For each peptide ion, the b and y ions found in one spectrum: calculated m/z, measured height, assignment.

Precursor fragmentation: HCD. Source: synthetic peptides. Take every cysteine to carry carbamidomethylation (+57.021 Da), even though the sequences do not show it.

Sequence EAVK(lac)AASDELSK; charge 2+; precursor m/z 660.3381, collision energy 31
147.11 16 y1
201.09 52 b2
234.14 14 y2
321.68 1 b6²⁺
347.23 17 y3
375.19 3 y7²⁺
476.27 13 y4
487.23 2 b9²⁺
500.27 6 b4
510.76 14 y9²⁺
560.30 16 y10²⁺
571.31 6 b5
591.30 6 y5
678.33 28 y6
729.38 1 b7
749.37 46 y7
820.40 100 y8
973.45 1 b9
1020.52 45 y9
1119.59 7 y10

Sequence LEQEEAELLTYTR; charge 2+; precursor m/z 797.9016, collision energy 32
175.12 71 y1
243.13 80 b2
276.17 28 y2
371.19 28 b3
439.23 37 y3
500.24 40 b4
540.28 71 y4
629.28 16 b5
653.36 76 y5
700.31 12 b6
766.45 50 y6
829.36 4 b7
895.49 58 y7
942.44 5 b8
966.53 100 y8
1055.53 6 b9
1095.57 73 y9
1224.61 63 y10
1352.67 25 y11

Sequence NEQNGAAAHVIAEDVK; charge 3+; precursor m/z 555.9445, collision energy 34
147.11 76 y1
244.09 38 b2
246.18 100 y2
361.21 11 y3
372.15 12 b3
455.75 20 y8²⁺
490.25 9 y4
491.27 10 y9²⁺
526.79 27 y10²⁺
561.29 36 y5
562.31 9 y11²⁺
590.82 23 y12²⁺
647.84 25 y13²⁺
674.37 65 y6
711.87 5 y14²⁺
773.44 40 y7
776.39 3 y15²⁺
910.50 37 y8
981.54 24 y9
1052.57 21 y10
1123.61 4 y11
1180.63 15 y12
1294.68 3 y13
1305.62 4 b13

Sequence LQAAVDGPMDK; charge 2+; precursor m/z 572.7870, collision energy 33
147.11 6 y1
242.15 58 b2
262.14 8 y2
313.19 18 b3
381.18 1 y7²⁺
384.22 4 b4
393.18 1 y3
452.22 1 y9²⁺
490.23 16 y4
547.25 71 y5
598.32 1 b6
662.28 39 y6
761.35 22 y7
832.39 31 y8
903.42 100 y9
998.46 1 b10
1031.48 3 y10

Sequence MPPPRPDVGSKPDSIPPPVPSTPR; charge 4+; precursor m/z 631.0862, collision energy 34
175.12 17 y1
229.10 10 b2
272.17 6 y2
279.16 19 y5²⁺
326.15 5 b3
373.22 2 y3
425.74 46 y8²⁺
460.25 11 y4
474.27 46 y9²⁺
557.30 100 y5
557.96 5 b16³⁺
579.31 3 b5
656.37 5 y6
700.38 5 y20³⁺
753.43 52 y7
787.90 9 b15²⁺
791.39 4 b7
850.48 44 y8
947.53 39 y9
1034.51 3 b10
1162.60 4 b11
1574.80 2 b15

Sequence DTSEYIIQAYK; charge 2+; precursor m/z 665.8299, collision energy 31
147.11 65 y1
217.08 100 b2
304.11 3 b3
310.18 31 y2
311.68 2 y5²⁺
381.21 42 y3
433.16 13 b4
449.76 2 y7²⁺
509.27 45 y4
514.28 1 y8²⁺
557.79 3 y9²⁺
596.22 11 b5
622.36 76 y5
709.30 7 b6
735.44 60 y6
822.39 5 b7
898.50 69 y7
1021.48 1 b9
1027.55 6 y8
1114.58 7 y9

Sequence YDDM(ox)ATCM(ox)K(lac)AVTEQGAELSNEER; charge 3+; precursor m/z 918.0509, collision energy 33
175.12 28 y1
304.16 18 y2
394.12 11 b3
547.25 24 y4
634.28 61 y5
713.24 10 b6
747.36 50 y6
876.41 38 y7
947.44 27 y8
1004.46 100 y9
1132.52 31 y10
1261.57 22 y11
1362.61 37 y12
1461.68 15 y13

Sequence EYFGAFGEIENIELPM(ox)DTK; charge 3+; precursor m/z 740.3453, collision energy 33
147.11 10 y1
248.16 17 y2
293.11 15 b2
304.14 7 y5²⁺
363.19 7 y3
440.18 7 b3
510.22 6 y4
568.24 6 b5
607.28 100 y5
720.36 33 y6
772.33 7 b7
849.40 41 y7
901.37 13 b8
962.49 10 y8
1014.46 6 b9
1076.53 10 y9
1143.50 6 b10
1205.57 5 y10
1257.54 5 b11

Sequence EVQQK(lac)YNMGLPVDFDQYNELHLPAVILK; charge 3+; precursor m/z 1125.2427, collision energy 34
147.11 40 y1
229.12 20 b2
260.20 47 y2
357.18 24 b3
373.28 21 y3
485.24 16 b4
640.44 100 y6
685.35 22 b5
753.52 33 y7
826.95 12 y14²⁺
861.41 11 b14²⁺
890.58 27 y8
958.00 13 y16²⁺
1056.06 64 y18²⁺
1132.71 13 y10
1246.75 21 y11
1537.87 17 y13
1799.97 12 y15

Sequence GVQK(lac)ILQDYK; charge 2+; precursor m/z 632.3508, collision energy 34
147.11 30 y1
157.10 32 b2
285.16 31 b3
310.18 86 y2
425.20 42 y3
485.27 33 b4
490.28 2 y7²⁺
553.26 42 y4
554.31 3 y8²⁺
598.36 9 b5
666.35 100 y5
711.44 4 b6
779.43 86 y6
979.55 59 y7
1107.60 20 y8

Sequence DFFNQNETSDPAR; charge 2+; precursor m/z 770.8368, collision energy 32
175.12 75 y1
246.16 4 y2
263.10 40 b2
343.21 100 y3
410.17 8 b3
458.24 15 y4
509.23 2 y9²⁺
524.21 5 b4
545.27 12 y5
646.32 22 y6
652.27 5 b5
713.32 1 y12²⁺
766.32 1 b6
775.36 23 y7
889.40 31 y8
1017.46 10 y9
1131.50 23 y10
1278.57 6 y11

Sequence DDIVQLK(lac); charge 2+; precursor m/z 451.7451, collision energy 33
231.06 67 b2
344.15 16 b3
460.28 68 y3
559.34 100 y4
672.43 60 y5
787.46 13 y6

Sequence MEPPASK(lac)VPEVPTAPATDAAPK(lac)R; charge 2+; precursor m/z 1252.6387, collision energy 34
175.12 22 y1
261.09 15 b2
472.29 14 y3
614.36 42 y5
813.38 13 b7
912.45 39 b8
998.53 26 y9
1122.60 9 y21²⁺
1267.66 79 y12
1366.73 12 y13
1592.83 100 y15